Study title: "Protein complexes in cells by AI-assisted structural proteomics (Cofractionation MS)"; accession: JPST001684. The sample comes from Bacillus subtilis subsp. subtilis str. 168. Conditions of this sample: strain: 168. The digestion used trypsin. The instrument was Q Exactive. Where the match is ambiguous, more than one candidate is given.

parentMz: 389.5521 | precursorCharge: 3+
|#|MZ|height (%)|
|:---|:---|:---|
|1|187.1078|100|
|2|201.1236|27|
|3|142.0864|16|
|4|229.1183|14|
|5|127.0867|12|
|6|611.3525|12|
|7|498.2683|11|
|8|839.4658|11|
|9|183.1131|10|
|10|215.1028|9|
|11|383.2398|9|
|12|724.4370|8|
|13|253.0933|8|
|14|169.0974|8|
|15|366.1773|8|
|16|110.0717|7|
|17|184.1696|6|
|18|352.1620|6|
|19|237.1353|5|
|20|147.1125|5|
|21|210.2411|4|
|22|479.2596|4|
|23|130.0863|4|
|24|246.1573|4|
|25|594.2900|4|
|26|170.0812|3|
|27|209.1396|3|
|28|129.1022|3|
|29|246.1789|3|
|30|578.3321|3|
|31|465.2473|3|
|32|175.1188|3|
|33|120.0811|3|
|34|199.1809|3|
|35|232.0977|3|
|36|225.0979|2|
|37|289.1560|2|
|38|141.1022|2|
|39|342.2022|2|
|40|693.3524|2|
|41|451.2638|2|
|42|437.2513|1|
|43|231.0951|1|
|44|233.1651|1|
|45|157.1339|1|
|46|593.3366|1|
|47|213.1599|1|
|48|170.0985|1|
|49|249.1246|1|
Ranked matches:
#1 DVLDLIDHVK, secure
Molecular formula: C52H87N13O17
Matched intensity: 73%
Cleavages seen: 8 of 9
Measured neutral mass: 1165.634 Da
Explained peaks: 110.07 = imm. H; 129.10 = y1-H2O; 130.09 = y1-NH3; 147.11 = y1; 187.11 = a2; 201.12 = int. LD-CO; 209.14 = int. HV-CO; 213.16 = int. VL; 215.10 = b2; 225.10 = int. DH-CO; 229.12 = int. LD; 237.14 = int. HV; 246.18 = y2; 253.09 = int. DH; 342.20 = int. LDL; 352.16 = int. DHV; 366.18 = int. IDH; 383.24 = y3; 465.25 = int. IDHV; 479.26 = int. LIDH; 498.27 = y4; 593.34 = y5-H2O; 611.35 = y5; 724.44 = y6; 839.47 = y7